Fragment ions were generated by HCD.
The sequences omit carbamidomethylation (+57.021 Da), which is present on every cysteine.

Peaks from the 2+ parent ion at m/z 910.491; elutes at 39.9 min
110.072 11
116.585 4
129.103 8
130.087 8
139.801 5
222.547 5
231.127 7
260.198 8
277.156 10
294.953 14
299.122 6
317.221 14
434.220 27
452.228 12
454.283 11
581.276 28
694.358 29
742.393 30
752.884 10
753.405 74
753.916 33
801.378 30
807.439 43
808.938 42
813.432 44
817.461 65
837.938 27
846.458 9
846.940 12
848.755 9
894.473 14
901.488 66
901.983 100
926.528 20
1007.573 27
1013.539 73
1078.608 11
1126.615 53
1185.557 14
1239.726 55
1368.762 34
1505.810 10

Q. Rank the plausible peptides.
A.
1) ADKHELLSLASSNHLGK	confident, 99%

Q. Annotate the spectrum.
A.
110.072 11 imm(H)
116.585 4 ?
129.103 8 y1-H2O
130.087 8 y1-NH3
139.801 5 ?
222.547 5 ?
231.127 7 ?
260.198 8 ?
277.156 10 ?
294.953 14 ?
299.122 6 ?
317.221 14 y3
434.220 27 b4-H2O
452.228 12 b4
454.283 11 y4
581.276 28 b5
694.358 29 b6
742.393 30 y7
752.884 10 ?
753.405 74 y14 2+
753.916 33 ?
801.378 30 ?
807.439 43 b7
808.938 42 b15 2+
813.432 44 y8
817.461 65 y15 2+
837.938 27 ?
846.458 9 ?
846.940 12 ?
848.755 9 ?
894.473 14 b8
901.488 66 precursor-H2O 2+
901.983 100 precursor-NH3 2+
926.528 20 y9
1007.573 27 b9
1013.539 73 y10
1078.608 11 b10
1126.615 53 y11
1185.557 14 ?
1239.726 55 y12
1368.762 34 y13
1505.810 10 y14

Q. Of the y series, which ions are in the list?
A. y3, y4, y7, y8, y9, y10, y11, y12, y13, y14 and y15.

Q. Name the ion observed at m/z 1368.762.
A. Ion: y13. m/z: 1368.762. Corresponds to the last 13 residues (ELLSLASSNHLGK), charge 1+.

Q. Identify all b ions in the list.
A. b4, b5, b6, b7, b8, b9, b10 and b15.